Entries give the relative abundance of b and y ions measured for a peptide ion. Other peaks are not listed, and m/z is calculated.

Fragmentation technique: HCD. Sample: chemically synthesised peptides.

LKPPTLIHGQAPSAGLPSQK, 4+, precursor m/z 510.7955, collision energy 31
138.089 1 y2++
147.113 37 y1
230.132 47 y4++
242.186 26 b2
275.171 5 y2
339.239 2 b3
362.203 13 y3
442.745 4 y9++
459.256 100 y4
542.293 2 y11++
572.340 5 y5
578.846 9 b11++
589.337 21 b18+++
600.332 4 y18+++
629.362 13 y6
670.888 14 b13++
700.399 4 y7
734.917 6 b15++
752.418 3 y15++
787.431 3 y8
791.459 4 b16++
883.502 1 b18++
884.484 6 y9
900.567 1 b8
955.521 2 y10
1083.579 1 y11
1140.601 1 y12
1156.684 2 b11

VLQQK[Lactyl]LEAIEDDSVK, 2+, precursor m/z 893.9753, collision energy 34
147.113 19 y1
213.160 28 b2
246.181 10 y2
333.213 29 y3
341.218 29 b3
448.240 35 y4
469.277 13 b4
563.267 28 y5
669.393 15 b5
692.310 57 y6
771.388 4 b13++
782.477 4 b6
805.394 40 y7
876.431 65 y8
911.520 2 b7
982.557 2 b8
1005.474 84 y9
1118.558 100 y10
1318.674 53 y11
1446.732 18 y12
1541.769 2 b13
1574.791 4 y13

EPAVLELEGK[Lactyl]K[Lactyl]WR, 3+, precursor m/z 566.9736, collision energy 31
175.119 52 y1
227.103 1 b2
281.161 9 y3++
298.140 4 b3
361.198 72 y2
381.219 22 y4++
397.208 8 b4
409.730 15 y5++
474.251 4 y6++
510.292 19 b5
530.793 6 y7++
561.314 91 y3
569.803 1 b10++
595.314 1 y8++
639.335 28 b6
651.856 1 y9++
701.390 1 y10++
752.419 16 b7
761.430 25 y4
818.452 100 y5
881.461 2 b8
938.483 2 b9
947.495 37 y6
1060.579 10 y7
1138.599 3 b10
1189.621 1 y8
1302.705 1 y9
1338.715 1 b11

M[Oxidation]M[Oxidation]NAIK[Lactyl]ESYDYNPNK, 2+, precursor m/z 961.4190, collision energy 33
147.113 10 y1
261.156 13 y2
295.078 47 b2
358.208 100 y3
409.121 28 b3
472.251 33 y4
480.158 87 b4
565.243 15 y9++
593.242 16 b5
635.315 29 y5
750.342 31 y6
793.358 5 b6
913.405 9 y7
922.401 5 b7
1000.437 43 y8
1129.480 39 y9
1329.596 79 y10
1442.680 34 y11
1513.717 10 y12
1627.760 7 y13

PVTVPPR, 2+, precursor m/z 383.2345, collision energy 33
175.119 5 y1
197.128 8 b2
272.172 17 y2
285.174 17 y5++
298.176 14 b3
569.341 100 y5
668.409 4 y6

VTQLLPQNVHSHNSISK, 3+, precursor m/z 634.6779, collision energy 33
147.113 17 y1
201.123 14 b2
234.145 14 y2
329.182 9 b3
347.229 4 y3
386.701 5 y7++
434.261 3 y4
442.266 7 b4
455.230 2 y8++
548.304 5 y5
555.350 2 b5
561.786 4 y10++
625.815 5 y11++
674.342 100 y12++
685.363 5 y6
730.884 29 y13++
772.395 9 y7
787.426 9 y14++
909.454 15 y8
1008.522 4 y9
1122.565 7 y10
1250.624 3 y11
1347.676 15 y12

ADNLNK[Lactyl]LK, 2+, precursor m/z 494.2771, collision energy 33
147.113 31 y1
187.071 45 b2
260.197 27 y2
301.114 35 b3
344.224 2 y5++
414.198 4 b4
458.759 1 y7++
460.313 41 y3
528.241 1 b5
574.356 100 y4
687.440 50 y5
728.357 2 b6
801.483 58 y6
916.510 25 y7

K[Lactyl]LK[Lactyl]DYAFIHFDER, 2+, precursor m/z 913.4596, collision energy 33
175.119 100 y1
304.162 33 y2
314.207 36 b2
514.324 10 b3
566.257 9 y4
629.350 7 b4
703.316 21 y5
816.400 14 y6
963.468 12 y7
1034.505 16 y8
1197.569 19 y9
1312.596 21 y10
1407.731 14 b10
1512.712 17 y11
1522.758 5 b11
1651.800 5 b12

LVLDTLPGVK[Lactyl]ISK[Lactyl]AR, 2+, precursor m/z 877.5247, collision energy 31
175.119 8 y1
213.160 20 b2
246.156 2 y2
326.244 5 b3
441.271 5 b4
446.272 3 y3
473.290 2 y7++
533.304 5 y4
542.318 15 b5
550.327 22 y9++
606.869 2 y10++
611.376 1 b11++
646.388 4 y5
655.403 4 b6
752.455 1 b7
809.477 1 b8
846.504 9 y6
945.573 1 y7
1002.594 4 y8
1099.647 100 y9
1212.731 7 y10
1221.745 1 b11
1313.779 6 y11
1428.806 4 y12
1541.890 3 y13
1640.958 1 y14

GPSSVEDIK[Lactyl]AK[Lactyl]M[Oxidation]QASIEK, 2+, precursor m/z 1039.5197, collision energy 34
147.113 83 y1
155.081 97 b2
242.114 79 b3
276.155 77 y2
329.146 53 b4
389.239 29 y3
428.214 39 b5
476.271 100 y4
547.309 59 y5
672.284 44 b7
675.367 71 y6
822.403 55 y7
1022.519 51 y8
1093.556 67 y9
1293.672 64 y10
1521.783 28 y12
1650.825 23 y13

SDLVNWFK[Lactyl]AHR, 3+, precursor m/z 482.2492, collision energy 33
175.119 44 y1
203.066 41 b2
292.169 5 y4++
312.178 20 y2
316.150 23 b3
365.703 8 y5++
383.215 40 y3
458.743 12 y6++
515.765 29 y7++
565.299 10 y8++
583.331 73 y4
730.399 100 y5
916.479 41 y6
1030.522 52 y7
1129.590 5 y8

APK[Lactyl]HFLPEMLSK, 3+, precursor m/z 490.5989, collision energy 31
147.113 34 y1
169.097 6 b2
234.145 18 y2
239.638 2 y4++
253.640 3 b4++
327.174 22 b5++
347.229 17 y3
352.686 40 y6++
369.213 9 b3
383.716 3 b6++
432.242 3 b7++
478.269 21 y4
482.762 6 y8++
496.764 3 b8++
506.272 54 b4
607.312 11 y5
651.350 1 y10++
653.341 43 b5
699.876 7 y11++
704.365 100 y6
766.425 14 b6
817.449 7 y7
964.517 2 y8
992.520 1 b8
1101.576 1 y9

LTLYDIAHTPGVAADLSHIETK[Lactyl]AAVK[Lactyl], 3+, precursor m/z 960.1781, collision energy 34
110.071 54 y1++
215.139 54 b2
328.223 16 b3
464.250 11 b8++
491.286 6 b4
563.301 13 b10++
570.817 31 y9++
606.313 37 b5
614.333 36 y10++
670.875 8 y11++
719.397 8 b6
769.896 16 b15++
790.435 8 b7
799.425 9 y14++
877.470 7 y16++
890.483 100 y7
925.997 81 y17++
927.493 29 b8
938.484 11 b18++
976.520 43 y18++
1003.567 73 y8
1028.541 58 b9
1045.050 27 y19++
1080.568 22 y20++
1137.110 17 y21++
1140.626 41 y9
1182.615 10 b11
1194.624 16 y22++
1227.658 36 y10
1281.684 30 b12
1340.742 17 y11
1423.758 24 b14
1455.769 18 y12
1526.806 15 y13
1538.785 23 b15
1597.843 13 y14
1651.869 7 b16
1738.901 13 b17
1850.986 29 y17